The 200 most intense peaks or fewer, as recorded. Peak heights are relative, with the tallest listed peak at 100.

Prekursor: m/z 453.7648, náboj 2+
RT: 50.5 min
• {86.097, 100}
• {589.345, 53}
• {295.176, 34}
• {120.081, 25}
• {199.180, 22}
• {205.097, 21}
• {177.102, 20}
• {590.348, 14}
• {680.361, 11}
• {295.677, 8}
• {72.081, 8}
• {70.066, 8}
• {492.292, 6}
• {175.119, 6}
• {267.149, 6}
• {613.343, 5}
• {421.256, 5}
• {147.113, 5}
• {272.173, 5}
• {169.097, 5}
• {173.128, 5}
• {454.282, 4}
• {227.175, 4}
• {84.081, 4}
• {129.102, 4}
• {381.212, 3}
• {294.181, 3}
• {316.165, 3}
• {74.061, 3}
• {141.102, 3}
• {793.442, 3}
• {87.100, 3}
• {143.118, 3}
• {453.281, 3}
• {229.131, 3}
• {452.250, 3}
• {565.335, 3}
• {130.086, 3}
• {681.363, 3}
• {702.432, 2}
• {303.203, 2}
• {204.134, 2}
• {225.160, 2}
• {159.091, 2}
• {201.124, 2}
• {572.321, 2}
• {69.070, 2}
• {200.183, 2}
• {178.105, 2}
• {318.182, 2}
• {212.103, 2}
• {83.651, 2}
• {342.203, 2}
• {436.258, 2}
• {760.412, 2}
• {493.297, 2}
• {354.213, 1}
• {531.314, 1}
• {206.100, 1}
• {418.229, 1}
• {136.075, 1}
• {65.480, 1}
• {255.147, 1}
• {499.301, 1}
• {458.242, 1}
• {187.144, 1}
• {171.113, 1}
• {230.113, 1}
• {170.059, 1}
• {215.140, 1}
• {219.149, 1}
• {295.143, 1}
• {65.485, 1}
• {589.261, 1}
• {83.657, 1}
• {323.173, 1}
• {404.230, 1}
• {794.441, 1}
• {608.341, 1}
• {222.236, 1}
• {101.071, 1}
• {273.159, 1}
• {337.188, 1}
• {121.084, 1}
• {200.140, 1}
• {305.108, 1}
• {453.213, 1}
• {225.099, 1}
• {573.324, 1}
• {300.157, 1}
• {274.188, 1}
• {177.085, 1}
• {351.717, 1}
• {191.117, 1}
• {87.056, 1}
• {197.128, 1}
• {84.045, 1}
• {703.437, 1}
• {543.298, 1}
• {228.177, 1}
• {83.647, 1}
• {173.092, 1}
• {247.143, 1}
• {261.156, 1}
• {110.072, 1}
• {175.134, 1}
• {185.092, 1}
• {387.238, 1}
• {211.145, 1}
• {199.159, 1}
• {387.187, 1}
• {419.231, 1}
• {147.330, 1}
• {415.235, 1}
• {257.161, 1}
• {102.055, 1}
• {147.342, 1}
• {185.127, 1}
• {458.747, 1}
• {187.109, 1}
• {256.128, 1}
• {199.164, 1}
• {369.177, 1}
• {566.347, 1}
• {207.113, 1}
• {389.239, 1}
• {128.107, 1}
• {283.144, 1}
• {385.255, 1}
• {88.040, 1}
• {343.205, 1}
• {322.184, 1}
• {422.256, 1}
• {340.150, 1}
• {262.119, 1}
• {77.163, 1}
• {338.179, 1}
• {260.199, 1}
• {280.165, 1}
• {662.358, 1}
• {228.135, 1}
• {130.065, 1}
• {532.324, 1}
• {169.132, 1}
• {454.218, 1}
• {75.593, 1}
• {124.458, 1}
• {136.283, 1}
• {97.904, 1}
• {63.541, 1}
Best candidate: GFIPAFVR, very likely
Explained intensity: 65%
Backbone bonds with an ion: 6 of 7
Observed mass: 905.515 Da
Order not fixed by the main ion series: G1-F2
Ion assignments:
m/z 86.097: imm. L/I
m/z 589.345: y5
m/z 295.176: y5^2
m/z 120.081: imm. F
m/z 205.097: b2
m/z 177.102: a2
m/z 590.348: y5 13C
m/z 295.677: y5^2 13C
m/z 72.081: imm. V
m/z 70.066: imm. P
m/z 492.292: y4
m/z 175.119: y1
m/z 421.256: y3
m/z 169.097: int(PA)
m/z 316.165: int(PAF)
m/z 141.102: int(PA-28)
m/z 87.100: imm. L/I 13C
m/z 702.432: y6
m/z 572.321: y5-17
m/z 178.105: a2 13C
m/z 318.182: b3
m/z 493.297: y4 13C
m/z 206.100: b2 13C
m/z 219.149: int(FV-28)
m/z 404.230: y3-17
m/z 121.084: imm. F 13C
m/z 573.324: y5-17 13C
m/z 274.188: y2
m/z 351.717: y6^2
m/z 703.437: y6 13C
m/z 247.143: int(FV)
m/z 387.238: a4
m/z 211.145: int(IP)
m/z 415.235: b4
m/z 257.161: y2-17
m/z 422.256: y3 13C

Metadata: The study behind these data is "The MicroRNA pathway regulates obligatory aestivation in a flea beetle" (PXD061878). Species: Psylliodes chrysocephalus. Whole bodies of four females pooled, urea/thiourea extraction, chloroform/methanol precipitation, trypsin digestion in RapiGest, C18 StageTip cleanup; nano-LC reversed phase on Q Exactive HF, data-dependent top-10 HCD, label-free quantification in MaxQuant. The sample: material: whole body, adult females (pool of 4). Protease used: trypsin. Fragmentation method: HCD.